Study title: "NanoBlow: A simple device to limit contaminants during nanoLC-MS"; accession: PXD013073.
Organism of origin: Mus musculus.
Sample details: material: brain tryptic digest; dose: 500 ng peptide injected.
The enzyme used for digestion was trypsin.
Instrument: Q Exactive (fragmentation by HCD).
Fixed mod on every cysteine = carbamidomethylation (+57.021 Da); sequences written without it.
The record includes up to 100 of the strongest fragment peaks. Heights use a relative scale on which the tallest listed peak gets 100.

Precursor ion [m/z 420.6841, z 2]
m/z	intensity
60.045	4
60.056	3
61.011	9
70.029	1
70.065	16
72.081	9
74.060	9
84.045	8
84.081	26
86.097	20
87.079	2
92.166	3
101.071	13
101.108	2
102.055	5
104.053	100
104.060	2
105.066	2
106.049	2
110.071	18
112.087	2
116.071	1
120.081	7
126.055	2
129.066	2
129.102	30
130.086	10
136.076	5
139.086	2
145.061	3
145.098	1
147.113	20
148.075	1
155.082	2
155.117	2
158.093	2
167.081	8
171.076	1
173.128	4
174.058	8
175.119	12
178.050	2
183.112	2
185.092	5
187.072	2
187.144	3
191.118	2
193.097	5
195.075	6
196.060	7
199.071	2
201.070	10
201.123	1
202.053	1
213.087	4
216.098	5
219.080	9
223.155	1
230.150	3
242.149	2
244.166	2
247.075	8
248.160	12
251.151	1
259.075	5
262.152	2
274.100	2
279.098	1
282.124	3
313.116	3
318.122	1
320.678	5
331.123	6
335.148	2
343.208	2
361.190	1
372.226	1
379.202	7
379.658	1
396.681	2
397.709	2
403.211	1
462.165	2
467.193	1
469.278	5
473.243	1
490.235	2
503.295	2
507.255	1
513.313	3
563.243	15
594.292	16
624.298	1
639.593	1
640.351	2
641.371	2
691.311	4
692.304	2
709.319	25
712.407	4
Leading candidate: MDSQMTK, probability 0.99
Modified residues: none
Monoisotopic mass: 839.3517 Da
Explained intensity: 52%
Protein: Syntaxin-1B (Stx1b, P61264)
Protein positions: 182-188
Observed mass: 839.354 Da
Order taken from the database: none
Labelled peaks: 60.05 immonium S | 74.06 immonium T | 84.05 immonium Q-NH3 | 84.08 immonium K-NH3 | 101.07 immonium Q | 101.11 immonium K | 104.05 immonium M | 129.10 y1-H2O | 130.09 y1-NH3 | 147.11 y1 | 219.08 a2 | 230.15 y2-H2O | 247.08 b2 | 248.16 y2 | 313.12 int(DSQ-H2O) | 331.12 int(DSQ) | 361.19 y3-H2O | 379.20 y3 | 462.17 b4 | 490.24 y4-NH3 | 507.26 y4 | 594.29 y5 | 691.31 y6-H2O | 709.32 y6